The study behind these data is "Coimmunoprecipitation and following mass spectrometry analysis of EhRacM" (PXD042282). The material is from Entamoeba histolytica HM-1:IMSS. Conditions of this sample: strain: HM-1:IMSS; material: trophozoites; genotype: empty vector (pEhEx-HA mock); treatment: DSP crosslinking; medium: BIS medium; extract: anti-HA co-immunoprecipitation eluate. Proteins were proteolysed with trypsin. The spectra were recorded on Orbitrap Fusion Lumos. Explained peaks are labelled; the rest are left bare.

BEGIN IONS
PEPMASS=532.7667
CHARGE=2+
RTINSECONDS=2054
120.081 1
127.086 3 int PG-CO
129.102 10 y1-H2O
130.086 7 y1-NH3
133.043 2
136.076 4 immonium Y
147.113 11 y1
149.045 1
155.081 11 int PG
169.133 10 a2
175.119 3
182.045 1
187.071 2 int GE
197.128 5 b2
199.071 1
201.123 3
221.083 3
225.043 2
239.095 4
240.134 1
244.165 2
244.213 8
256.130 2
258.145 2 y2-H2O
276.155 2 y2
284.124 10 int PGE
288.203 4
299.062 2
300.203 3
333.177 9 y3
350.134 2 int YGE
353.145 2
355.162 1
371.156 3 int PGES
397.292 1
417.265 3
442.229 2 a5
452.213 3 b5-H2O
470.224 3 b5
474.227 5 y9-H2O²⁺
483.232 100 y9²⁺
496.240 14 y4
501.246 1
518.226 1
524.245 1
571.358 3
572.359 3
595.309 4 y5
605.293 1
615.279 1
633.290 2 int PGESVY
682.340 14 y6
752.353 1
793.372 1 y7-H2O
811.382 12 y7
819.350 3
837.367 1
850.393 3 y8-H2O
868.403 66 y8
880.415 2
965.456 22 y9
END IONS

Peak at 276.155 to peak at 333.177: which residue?
Peak-to-peak difference 57.022; matches glycine (G), residue mass 57.021.

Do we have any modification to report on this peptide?
Modifications to report: none.

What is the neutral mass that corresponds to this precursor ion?
1063.519 Da [(m/z − 1.00728) × 2].

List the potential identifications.
VPGESVYGEK [confident, 99%]